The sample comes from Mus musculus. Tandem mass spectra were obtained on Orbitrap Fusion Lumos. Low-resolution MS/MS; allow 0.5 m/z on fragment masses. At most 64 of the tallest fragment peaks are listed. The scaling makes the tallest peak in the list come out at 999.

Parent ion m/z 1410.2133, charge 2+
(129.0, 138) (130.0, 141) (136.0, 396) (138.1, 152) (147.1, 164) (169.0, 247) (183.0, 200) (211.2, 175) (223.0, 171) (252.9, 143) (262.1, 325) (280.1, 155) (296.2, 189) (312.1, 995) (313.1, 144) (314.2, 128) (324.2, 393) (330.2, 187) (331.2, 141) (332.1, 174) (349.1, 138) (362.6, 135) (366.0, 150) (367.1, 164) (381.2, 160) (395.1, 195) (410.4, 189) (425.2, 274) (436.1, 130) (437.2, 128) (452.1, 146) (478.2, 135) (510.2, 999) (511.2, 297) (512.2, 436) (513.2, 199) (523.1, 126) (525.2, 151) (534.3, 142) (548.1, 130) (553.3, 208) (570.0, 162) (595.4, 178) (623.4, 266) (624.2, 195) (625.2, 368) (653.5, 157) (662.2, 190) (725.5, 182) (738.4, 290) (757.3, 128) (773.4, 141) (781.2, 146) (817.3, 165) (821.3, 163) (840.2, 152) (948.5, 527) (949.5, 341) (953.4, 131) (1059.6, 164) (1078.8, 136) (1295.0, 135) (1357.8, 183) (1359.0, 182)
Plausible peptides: no confident match
Precursor neutral mass: 2818.412 Da